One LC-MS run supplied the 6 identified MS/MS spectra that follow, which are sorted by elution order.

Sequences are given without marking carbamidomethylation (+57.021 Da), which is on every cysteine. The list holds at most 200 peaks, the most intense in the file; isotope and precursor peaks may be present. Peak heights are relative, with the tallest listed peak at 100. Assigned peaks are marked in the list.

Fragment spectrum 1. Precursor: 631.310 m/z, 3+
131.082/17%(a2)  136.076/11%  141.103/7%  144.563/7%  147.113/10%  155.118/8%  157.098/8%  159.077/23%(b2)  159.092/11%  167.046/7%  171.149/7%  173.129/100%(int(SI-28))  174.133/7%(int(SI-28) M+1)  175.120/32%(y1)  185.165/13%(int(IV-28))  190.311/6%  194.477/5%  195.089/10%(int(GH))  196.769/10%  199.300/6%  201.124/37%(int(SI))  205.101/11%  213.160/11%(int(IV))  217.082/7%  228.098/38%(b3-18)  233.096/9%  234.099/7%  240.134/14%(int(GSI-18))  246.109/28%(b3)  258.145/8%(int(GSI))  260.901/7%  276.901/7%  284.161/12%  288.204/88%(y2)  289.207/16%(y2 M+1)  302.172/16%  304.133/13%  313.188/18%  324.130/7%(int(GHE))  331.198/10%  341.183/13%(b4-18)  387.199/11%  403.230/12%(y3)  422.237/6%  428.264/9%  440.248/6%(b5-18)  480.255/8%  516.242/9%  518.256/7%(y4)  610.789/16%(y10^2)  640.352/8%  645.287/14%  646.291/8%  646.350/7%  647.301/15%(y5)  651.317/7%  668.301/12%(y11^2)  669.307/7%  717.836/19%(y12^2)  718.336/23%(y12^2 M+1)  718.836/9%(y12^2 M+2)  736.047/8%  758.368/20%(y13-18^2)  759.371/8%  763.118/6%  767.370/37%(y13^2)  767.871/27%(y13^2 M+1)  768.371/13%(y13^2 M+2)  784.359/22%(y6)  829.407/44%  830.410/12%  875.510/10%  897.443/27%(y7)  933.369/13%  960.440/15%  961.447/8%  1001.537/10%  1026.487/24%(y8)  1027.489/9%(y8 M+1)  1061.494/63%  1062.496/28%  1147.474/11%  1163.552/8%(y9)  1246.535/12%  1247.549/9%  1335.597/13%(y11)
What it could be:
  TGSIVVDGHELHEDDLR (prob. 0.99)
Calculated monoisotopic mass: 1890.9072 Da
Intensity explained: 58%
Cleavages seen: 15 of 16
Residues the ladder does not order: T1-G2

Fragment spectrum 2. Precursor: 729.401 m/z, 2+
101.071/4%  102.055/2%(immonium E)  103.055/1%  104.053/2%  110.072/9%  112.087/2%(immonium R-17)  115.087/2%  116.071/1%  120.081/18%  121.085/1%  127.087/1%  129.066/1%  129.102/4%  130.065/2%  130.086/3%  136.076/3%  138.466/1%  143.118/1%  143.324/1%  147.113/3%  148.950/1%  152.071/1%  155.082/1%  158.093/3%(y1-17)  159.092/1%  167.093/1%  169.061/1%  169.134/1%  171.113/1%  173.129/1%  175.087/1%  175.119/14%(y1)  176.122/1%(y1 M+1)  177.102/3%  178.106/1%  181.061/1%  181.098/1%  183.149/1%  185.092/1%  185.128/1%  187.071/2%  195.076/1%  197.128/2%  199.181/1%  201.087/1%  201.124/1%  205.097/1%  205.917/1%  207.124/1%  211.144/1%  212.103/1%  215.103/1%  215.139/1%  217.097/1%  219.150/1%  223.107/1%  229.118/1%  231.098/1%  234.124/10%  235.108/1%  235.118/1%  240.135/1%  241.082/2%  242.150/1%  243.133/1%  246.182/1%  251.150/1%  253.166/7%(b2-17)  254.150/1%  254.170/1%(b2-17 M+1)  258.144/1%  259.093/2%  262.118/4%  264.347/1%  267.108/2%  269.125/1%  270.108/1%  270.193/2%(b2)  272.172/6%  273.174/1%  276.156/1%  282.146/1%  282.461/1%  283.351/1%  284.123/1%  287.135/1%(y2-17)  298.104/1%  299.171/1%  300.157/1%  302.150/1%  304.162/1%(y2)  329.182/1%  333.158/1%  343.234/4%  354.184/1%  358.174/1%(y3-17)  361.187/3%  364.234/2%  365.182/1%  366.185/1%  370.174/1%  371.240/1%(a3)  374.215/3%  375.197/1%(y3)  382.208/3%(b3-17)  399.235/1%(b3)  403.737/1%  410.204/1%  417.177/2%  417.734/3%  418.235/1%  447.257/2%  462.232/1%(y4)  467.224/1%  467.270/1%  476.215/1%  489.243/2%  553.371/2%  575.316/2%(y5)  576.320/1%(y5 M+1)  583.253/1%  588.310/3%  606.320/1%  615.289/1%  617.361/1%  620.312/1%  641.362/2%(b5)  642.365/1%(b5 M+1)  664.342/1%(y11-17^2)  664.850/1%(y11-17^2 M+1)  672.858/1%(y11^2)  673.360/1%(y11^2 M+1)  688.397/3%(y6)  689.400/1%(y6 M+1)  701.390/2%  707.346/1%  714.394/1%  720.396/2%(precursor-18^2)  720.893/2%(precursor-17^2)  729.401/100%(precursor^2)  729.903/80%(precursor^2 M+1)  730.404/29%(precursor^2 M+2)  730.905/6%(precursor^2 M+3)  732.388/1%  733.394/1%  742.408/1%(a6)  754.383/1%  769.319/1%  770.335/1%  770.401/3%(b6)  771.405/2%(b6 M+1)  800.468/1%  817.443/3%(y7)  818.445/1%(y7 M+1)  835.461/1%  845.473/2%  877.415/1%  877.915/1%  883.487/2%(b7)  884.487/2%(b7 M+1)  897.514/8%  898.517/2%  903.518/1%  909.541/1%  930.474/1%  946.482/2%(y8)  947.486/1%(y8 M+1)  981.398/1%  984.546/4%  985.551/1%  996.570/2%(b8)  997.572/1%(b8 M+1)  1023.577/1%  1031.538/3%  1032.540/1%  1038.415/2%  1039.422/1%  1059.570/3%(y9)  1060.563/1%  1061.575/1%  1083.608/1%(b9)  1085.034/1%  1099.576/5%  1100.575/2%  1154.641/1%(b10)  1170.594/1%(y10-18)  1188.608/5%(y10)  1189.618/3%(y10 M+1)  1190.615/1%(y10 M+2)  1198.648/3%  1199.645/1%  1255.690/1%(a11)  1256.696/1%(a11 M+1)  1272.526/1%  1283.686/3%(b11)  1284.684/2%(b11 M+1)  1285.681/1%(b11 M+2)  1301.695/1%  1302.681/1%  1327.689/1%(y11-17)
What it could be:
  IRELEEILSAER (prob. 0.99)
Calculated monoisotopic mass: 1456.7886 Da
Intensity explained: 58%
Cleavages seen: 11 of 11
From protein: Lamin B2 (lmnb2, A0A8C4HKN0)
Residues the ladder does not order: none
Further peaks fit a co-eluting peptide: NFVDSPVIVDAQR, 2+, precursor 730.38. Ions: 262.118 = b2 | 361.187 = b3 | 374.215 = y3 | 476.215 = b4 | 489.243 = y4 | 588.310 = y5 | 701.390 = y6 | 800.468 = y7 | 897.514 = y8 | 984.546 = y9 | 1099.576 = y10 | 1198.648 = y11

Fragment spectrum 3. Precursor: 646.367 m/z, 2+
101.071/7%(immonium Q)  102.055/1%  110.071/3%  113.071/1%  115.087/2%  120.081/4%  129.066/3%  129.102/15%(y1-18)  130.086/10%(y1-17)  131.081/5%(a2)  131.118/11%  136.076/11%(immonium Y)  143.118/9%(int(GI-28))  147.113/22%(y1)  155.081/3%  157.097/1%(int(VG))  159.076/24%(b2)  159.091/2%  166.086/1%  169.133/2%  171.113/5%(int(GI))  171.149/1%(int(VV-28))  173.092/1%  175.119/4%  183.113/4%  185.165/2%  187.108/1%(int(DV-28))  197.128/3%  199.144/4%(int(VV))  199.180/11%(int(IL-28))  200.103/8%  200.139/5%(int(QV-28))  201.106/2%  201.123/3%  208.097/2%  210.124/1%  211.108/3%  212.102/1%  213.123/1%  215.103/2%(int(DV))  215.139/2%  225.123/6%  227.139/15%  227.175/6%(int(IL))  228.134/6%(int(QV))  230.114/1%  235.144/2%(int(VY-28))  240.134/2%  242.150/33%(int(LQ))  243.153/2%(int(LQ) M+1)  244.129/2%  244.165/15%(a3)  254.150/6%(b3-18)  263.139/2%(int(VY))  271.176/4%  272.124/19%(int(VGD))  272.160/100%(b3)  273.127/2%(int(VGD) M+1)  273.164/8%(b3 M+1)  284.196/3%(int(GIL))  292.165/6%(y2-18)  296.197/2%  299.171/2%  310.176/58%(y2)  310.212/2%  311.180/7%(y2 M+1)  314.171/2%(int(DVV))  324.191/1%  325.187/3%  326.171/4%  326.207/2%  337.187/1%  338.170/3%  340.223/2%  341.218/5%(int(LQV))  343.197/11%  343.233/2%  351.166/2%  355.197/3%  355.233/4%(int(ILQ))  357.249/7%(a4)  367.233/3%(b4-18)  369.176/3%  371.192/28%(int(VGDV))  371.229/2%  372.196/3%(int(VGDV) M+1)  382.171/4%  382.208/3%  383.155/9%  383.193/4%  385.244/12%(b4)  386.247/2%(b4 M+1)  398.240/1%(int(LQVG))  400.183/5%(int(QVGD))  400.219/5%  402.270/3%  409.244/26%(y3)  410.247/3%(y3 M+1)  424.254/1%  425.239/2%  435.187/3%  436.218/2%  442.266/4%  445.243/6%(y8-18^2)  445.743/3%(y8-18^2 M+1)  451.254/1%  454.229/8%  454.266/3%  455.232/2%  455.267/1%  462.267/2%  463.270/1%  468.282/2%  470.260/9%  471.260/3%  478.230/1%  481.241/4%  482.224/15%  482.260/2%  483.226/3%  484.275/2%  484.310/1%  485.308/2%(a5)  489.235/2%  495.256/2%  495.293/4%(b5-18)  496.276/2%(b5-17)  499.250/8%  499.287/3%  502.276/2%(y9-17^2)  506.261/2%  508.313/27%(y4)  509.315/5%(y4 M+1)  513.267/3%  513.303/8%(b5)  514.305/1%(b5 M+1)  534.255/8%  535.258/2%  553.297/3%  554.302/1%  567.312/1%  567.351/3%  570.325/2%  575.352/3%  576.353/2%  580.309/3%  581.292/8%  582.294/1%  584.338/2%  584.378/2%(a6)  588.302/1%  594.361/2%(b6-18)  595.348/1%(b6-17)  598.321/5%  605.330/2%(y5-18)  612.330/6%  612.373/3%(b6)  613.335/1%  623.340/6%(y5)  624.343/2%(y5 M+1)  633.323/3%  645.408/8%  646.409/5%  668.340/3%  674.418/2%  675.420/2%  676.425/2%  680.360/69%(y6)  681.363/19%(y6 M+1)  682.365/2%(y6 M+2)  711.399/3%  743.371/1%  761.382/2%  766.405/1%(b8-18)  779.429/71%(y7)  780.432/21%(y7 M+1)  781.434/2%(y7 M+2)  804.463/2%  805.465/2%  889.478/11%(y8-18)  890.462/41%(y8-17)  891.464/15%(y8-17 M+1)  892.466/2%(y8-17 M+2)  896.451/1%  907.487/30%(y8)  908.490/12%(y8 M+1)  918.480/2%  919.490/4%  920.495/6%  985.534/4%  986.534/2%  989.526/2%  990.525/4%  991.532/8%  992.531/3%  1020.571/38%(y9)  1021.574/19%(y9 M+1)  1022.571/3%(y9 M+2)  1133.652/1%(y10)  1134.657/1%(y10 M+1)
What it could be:
  TGILQVGDVVYK (prob. 0.99)
Calculated monoisotopic mass: 1290.7184 Da
Intensity explained: 71%
Cleavages seen: 10 of 11
From protein: MOSC domain-containing protein (marc1, A0A8C4NRI8)
Residues the ladder does not order: T1-G2

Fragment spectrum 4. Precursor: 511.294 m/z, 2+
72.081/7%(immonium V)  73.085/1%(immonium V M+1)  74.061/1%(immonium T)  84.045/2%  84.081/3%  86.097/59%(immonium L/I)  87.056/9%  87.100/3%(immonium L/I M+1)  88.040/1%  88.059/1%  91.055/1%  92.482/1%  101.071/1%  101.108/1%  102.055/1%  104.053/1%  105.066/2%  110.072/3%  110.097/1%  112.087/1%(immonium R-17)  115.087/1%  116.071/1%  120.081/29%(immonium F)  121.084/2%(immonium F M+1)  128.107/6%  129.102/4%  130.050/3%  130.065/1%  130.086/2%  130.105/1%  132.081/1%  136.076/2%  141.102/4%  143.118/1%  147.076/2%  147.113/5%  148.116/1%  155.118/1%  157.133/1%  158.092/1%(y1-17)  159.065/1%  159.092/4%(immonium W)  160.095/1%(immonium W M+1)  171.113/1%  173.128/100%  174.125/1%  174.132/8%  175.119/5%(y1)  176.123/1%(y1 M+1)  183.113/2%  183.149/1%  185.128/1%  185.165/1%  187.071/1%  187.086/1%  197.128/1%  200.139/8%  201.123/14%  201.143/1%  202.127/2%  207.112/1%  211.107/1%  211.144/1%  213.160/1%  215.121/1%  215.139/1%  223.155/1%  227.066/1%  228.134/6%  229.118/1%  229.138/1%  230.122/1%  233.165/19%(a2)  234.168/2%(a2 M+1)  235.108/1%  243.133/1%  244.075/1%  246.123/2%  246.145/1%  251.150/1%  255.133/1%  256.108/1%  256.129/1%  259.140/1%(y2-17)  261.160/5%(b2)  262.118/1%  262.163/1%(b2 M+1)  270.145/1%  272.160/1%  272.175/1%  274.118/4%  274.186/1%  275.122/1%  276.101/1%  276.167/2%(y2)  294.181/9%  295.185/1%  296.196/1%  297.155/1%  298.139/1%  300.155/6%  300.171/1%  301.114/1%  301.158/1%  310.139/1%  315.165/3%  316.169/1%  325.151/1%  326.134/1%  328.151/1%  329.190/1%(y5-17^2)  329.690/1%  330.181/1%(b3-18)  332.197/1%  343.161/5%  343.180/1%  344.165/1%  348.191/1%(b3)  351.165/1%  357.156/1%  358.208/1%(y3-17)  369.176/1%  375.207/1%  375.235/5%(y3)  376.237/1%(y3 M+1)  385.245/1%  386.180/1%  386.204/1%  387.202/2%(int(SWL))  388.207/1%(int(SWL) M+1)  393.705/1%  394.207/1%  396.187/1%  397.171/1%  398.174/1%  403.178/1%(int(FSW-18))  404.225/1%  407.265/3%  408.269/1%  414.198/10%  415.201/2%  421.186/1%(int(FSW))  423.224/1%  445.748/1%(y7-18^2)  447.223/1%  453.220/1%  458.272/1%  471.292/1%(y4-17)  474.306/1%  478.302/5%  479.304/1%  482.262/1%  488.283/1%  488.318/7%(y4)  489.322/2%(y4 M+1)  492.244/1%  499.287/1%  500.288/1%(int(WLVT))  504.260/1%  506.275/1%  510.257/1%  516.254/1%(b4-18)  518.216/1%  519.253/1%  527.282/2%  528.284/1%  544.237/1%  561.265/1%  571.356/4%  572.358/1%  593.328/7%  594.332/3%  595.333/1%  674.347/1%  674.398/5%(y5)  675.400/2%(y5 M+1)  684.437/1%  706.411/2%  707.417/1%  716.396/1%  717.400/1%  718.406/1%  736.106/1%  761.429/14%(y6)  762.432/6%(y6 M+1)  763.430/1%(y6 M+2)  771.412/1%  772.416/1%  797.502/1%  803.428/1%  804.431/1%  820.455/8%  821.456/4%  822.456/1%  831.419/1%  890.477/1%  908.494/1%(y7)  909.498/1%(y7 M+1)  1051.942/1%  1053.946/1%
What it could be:
  LFSWLVTR (prob. 0.99)
Calculated monoisotopic mass: 1020.5757 Da
Intensity explained: 36%
Cleavages seen: 7 of 7
From protein: Unconventional myosin-Ib (myo1b, A0A8C4HEV1)
Residues the ladder does not order: none

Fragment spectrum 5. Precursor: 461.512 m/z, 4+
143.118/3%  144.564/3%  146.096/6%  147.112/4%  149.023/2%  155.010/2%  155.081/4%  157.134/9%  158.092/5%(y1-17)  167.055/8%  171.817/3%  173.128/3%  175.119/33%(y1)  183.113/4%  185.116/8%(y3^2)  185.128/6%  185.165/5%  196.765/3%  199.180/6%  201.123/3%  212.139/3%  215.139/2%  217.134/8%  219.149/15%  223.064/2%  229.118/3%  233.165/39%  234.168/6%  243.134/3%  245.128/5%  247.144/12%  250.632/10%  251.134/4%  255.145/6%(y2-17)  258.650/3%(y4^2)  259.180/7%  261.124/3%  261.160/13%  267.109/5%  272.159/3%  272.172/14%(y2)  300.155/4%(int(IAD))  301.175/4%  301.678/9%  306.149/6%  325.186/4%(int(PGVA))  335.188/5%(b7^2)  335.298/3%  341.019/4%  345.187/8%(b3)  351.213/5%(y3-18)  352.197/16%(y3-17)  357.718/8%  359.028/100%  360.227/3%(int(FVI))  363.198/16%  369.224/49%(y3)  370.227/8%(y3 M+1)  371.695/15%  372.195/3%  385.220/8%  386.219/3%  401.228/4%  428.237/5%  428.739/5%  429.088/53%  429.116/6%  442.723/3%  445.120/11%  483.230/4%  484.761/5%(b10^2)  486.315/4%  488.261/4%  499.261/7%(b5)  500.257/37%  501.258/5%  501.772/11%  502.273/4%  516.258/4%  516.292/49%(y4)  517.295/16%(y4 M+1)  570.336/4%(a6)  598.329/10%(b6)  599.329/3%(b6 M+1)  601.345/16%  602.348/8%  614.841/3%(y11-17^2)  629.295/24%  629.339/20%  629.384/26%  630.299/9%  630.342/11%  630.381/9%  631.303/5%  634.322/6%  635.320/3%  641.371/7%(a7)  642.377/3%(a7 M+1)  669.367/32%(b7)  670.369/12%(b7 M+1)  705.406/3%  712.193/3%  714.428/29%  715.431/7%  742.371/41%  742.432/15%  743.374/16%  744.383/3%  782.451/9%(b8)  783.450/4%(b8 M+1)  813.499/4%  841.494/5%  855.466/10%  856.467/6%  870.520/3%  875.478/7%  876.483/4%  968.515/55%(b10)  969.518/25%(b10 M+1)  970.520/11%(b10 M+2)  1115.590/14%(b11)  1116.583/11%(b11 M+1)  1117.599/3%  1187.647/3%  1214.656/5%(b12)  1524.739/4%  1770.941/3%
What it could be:
  STRPGVAIADFVIFPPR (prob. 0.99)
Calculated monoisotopic mass: 1842.0152 Da
Intensity explained: 35%
Cleavages seen: 12 of 16
From protein: Homogentisate 1,2-dioxygenase (hgd, A0A8C4HIJ2)
Residues the ladder does not order: S1-R3, P4-G5, A9-D10

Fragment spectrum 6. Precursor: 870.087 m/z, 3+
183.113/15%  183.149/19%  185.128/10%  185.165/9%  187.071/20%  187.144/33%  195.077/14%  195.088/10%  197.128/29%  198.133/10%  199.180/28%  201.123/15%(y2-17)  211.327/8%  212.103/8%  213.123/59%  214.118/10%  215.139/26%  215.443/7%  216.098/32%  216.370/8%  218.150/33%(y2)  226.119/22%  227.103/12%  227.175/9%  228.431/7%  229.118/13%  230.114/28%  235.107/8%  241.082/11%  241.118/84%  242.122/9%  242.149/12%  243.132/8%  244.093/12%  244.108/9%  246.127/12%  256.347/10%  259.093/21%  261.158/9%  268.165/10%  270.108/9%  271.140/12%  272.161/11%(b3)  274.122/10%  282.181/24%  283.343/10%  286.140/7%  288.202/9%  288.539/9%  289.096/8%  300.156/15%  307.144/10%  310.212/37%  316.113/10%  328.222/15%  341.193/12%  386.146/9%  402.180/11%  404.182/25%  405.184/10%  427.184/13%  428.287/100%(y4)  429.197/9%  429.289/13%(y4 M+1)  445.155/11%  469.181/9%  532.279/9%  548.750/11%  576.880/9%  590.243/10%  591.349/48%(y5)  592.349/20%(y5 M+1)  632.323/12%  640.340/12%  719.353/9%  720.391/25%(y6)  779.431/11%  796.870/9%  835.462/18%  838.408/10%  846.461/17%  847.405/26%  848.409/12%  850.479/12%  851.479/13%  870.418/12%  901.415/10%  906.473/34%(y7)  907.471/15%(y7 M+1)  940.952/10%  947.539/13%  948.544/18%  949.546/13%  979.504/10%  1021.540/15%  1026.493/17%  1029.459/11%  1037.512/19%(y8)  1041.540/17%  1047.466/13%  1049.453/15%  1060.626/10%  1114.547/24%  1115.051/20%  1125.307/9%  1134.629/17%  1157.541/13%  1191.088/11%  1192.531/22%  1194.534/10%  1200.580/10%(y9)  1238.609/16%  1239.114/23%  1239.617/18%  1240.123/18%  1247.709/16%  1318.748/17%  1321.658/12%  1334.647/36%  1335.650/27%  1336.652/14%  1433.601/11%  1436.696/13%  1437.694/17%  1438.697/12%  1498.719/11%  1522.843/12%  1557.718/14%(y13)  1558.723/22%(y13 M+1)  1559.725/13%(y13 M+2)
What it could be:
  VATQCLQLHGGWGYMWEYPIAK (prob. 0.90)
Calculated monoisotopic mass: 2607.2403 Da
Intensity explained: 18%
Cleavages seen: 9 of 21
From protein: Long-chain specific acyl-CoA dehydrogenase, mitochondrial (acadl, A0A8C4IX49)
Residues the ladder does not order: V1-T3, Q4-H9, G10-G13, P19-I20, A21-K22

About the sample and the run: Material from Dicentrarchus labrax was analysed. Sample details: material: liver; time: 85 days of feeding. The digestion used trypsin. MS instrument: Q Exactive.